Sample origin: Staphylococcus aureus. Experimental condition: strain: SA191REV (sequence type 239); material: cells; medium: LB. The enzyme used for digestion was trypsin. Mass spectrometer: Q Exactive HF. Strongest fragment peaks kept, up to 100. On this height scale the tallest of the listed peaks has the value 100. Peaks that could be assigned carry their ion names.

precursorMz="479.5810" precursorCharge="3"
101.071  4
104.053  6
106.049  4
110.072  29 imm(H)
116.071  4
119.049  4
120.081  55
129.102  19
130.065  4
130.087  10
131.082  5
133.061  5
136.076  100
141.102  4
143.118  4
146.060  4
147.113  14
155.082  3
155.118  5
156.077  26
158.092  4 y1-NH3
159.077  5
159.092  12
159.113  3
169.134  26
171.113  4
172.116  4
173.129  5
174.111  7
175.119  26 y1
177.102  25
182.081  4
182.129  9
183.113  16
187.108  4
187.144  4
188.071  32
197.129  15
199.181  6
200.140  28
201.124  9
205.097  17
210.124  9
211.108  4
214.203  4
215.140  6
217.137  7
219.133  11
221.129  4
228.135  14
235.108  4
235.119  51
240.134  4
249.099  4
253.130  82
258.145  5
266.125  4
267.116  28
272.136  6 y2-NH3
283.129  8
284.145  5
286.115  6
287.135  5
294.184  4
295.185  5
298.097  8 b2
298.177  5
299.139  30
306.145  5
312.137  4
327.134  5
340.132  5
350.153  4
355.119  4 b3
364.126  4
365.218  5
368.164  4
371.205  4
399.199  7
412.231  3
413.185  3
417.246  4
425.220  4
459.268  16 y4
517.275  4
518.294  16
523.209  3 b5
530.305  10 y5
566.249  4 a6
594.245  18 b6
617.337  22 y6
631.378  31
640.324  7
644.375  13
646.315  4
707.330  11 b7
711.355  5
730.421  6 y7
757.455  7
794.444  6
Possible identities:
- C[+57.0215]HGPAALLSAGLNR, probability 90%
Mods: carbamidomethylation on C1 | Monoisotopic mass: 1435.7354 Da | Matched intensity: 15% | Cleavages seen: 9 of 13 | Source protein: Protein/nucleic acid deglycase HchA (hchA, P64312) | Protein positions: 190-203 | Organism: Staphylococcus aureus | Precursor neutral mass: 1435.721 Da | Stretches of unproven order: C1-H2, P4-A5, G11-N13